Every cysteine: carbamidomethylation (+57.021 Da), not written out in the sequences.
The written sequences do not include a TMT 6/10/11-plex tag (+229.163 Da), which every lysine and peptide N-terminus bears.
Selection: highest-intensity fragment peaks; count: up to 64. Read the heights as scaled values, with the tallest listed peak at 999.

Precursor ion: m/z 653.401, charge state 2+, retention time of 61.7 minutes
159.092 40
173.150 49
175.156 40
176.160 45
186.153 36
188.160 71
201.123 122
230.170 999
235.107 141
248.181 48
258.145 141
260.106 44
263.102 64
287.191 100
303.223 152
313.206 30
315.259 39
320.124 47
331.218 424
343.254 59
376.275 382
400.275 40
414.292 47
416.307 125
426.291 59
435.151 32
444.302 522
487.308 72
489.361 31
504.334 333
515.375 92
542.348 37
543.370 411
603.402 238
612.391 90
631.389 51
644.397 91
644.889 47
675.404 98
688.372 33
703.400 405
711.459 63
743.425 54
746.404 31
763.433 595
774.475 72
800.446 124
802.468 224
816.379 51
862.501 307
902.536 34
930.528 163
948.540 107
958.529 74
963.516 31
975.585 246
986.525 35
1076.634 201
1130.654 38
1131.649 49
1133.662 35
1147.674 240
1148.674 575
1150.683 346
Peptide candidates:
1. TLVCVQK: 99%
Chemical formula: C52[13C]8H106N12[15N]2O15S | Calculated monoisotopic mass: 1304.7892 Da | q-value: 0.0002 | From protein: Retinol-binding protein 2 (Rbp2, Q08652) | Cleavage: one end was not made by the enzyme
Interpreted peaks: 230.17 (intact tag), 260.11 (internal VC), 303.22 (a1), 331.22 (b1), 376.28 (y1), 416.31 (a2), 426.29 (b2-H2O), 444.30 (b2), 487.31 (y2-NH3), 504.33 (y2), 515.38 (a3), 543.37 (b3), 603.40 (y3), 644.40 (prec-H2O 2+), 644.89 (prec-NH3 2+), 675.40 (a4), 703.40 (b4), 746.40 (y4-NH3), 763.43 (y4), 774.48 (a5), 802.47 (b5), 862.50 (y5), 902.54 (a6), 930.53 (b6), 975.59 (y6)

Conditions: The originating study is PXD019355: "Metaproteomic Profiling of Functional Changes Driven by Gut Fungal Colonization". The sample was sourced from Mus musculus. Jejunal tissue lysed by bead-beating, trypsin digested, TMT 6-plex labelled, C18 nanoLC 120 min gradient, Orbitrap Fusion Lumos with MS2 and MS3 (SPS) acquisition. The sample: material: jejunal tissue. Digestion protease: trypsin. The measurements used Orbitrap Fusion Lumos as the mass spectrometer and HCD for fragmentation.